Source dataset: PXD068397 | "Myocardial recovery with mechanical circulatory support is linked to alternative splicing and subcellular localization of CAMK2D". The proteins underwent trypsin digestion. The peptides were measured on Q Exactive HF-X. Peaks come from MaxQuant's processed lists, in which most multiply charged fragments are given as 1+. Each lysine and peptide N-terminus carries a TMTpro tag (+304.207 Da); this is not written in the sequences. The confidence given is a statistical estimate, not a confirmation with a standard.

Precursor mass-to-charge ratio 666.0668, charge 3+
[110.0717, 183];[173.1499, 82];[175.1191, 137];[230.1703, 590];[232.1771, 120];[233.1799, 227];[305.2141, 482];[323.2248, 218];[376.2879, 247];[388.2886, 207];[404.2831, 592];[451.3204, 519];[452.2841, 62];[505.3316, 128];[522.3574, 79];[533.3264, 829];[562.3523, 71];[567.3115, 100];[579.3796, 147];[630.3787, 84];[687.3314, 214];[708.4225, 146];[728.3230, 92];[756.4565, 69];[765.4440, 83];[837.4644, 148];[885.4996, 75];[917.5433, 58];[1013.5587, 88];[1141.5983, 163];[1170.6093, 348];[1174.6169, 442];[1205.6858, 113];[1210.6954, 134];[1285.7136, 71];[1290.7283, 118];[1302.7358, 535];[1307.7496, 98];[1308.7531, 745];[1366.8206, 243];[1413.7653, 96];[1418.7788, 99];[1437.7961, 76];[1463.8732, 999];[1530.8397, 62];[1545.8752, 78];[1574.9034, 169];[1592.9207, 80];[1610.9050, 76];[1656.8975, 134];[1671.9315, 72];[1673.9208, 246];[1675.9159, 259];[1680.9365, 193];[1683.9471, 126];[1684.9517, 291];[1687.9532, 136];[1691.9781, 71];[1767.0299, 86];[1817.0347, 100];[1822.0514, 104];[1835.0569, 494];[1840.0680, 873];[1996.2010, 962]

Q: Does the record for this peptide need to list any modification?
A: Negative.

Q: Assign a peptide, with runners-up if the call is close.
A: VEPPKEEQK 99%

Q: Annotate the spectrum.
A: 1463.8732 is y7+, 1996.2010 is parent+, 533.3264 is b2+, 404.2831 is b1+, 451.3204 is y1+, 305.2141 is intact tag, 376.2879 is a1+, 1366.8206 is y6+, 1574.9034 is y8-H2O+, 837.4644 is y4+, 579.3796 is y2+, 708.4225 is y3+, 505.3316 is a2+, 1013.5587 is internal-PPKEEQ, 630.3787 is b3+, 1592.9207 is y8+, 1545.8752 is b8+, 885.4996 is internal-PPKEE, 562.3523 is y2-NH3+, 756.4565 is internal-EPPK

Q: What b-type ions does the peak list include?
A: b1, b2, b3 and b8.

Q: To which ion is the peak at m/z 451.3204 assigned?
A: The peak at m/z 451.3204 is assigned to y1+, which represents the last residue (K), charge 1+.

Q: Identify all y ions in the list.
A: y1, y2, y3, y4, y6, y7 and y8.